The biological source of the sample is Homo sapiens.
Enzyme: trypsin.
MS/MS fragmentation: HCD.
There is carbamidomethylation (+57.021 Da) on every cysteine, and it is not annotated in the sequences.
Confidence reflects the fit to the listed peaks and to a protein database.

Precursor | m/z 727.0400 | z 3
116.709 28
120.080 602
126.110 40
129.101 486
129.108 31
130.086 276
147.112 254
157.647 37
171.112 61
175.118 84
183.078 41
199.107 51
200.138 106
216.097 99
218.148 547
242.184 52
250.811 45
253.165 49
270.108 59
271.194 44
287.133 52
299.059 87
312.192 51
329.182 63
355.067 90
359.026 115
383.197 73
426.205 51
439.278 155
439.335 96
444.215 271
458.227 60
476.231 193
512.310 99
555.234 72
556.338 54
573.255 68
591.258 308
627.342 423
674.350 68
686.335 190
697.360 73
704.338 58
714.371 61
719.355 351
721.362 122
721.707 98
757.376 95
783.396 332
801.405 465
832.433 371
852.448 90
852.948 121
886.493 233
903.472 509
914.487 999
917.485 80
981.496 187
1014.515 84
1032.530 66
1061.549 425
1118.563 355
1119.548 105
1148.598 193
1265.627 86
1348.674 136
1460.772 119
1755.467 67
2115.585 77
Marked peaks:
- 147.112: y1
- 218.148: y2
- 476.231: y4
- 591.258: y5
- 719.355: y6
- 832.433: y7
- 903.472: y8
- 1118.563: y10
- 1265.627: y11
- 512.310: b4
- 627.342: b5
- 714.371: b6
- 801.405: b7
- 914.487: b8
- 1061.549: b9
- 1148.598: b10
- 674.350: b12++
- 1460.772: b13
- 852.448: b15++
- 981.496: b17++
- 129.101: y1-H2O
- 130.086: y1-NH3
- 200.138: y2-H2O
- 329.182: y3-H2O
- 458.227: y4-H2O
- 573.255: y5-H2O
- 1014.515: y9-NH3
- 253.165: b2-NH3
- 783.396: b7-H2O
- 886.493: a8
- 721.362: precursor-NH3+++
- 216.097: int. SQ
- 242.184: int. LK
- 287.133: int. SQA
- 120.080: F immonium
- 852.948: b15++ 13C
Best candidate: LRLEN[Deamidated]SSLFSQALKDEEAK
Reliability: 99%
Competing matches: none in contention
Modified residues: deamidation on N5 | Chemical formula: C94H155N25O34 | Intensity explained: 77% | Organism: Homo sapiens | Neutral mass: 2178.098 Da